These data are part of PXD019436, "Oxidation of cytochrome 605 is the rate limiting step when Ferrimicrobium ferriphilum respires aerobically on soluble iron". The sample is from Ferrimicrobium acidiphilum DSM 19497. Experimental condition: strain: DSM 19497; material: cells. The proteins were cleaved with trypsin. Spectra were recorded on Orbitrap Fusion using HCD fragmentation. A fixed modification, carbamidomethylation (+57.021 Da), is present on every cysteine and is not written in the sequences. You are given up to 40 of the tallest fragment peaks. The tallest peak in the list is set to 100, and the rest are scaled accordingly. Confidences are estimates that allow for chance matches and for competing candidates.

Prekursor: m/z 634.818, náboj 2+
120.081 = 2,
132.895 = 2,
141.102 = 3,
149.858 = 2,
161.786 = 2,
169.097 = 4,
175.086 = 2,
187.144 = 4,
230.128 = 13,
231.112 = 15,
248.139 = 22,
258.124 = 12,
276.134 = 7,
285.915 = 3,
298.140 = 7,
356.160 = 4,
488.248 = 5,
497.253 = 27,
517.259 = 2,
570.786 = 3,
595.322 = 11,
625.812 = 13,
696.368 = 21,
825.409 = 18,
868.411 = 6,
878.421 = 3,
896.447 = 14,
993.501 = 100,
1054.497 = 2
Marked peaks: 120.081 (F immonium), 141.102 (int. PA-CO), 169.097 (int. PA), 248.139 (a(2)), 258.124 (b(2)-H2O), 276.134 (b(2)), 298.140 (int. PAE), 356.160 (b(3)-NH3), 488.248 (y(9)-H2O^2), 497.253 (y(9)^2), 570.786 (y(10)^2), 595.322 (y(5)), 625.812 (precursor-H2O^2), 696.368 (y(6)), 825.409 (y(7)), 896.447 (y(8)), 993.501 (y(9))
Proposed sequence: QFPAETGIYSR
Match confidence: 0.99
Alternative assignments: none
Modifications: none | Molecular formula: C57H85N15O18 | Calculated mass: 1267.6197 Da | Explained intensity: 83% | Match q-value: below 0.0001 | From protein: HicB-like antitoxin of toxin-antitoxin system domain-containing protein (FEAC_13930, A0A0D8FUV5) | Location: 93-103 | Taxon: Ferrimicrobium acidiphilum | Stretches of unproven order: G7-R11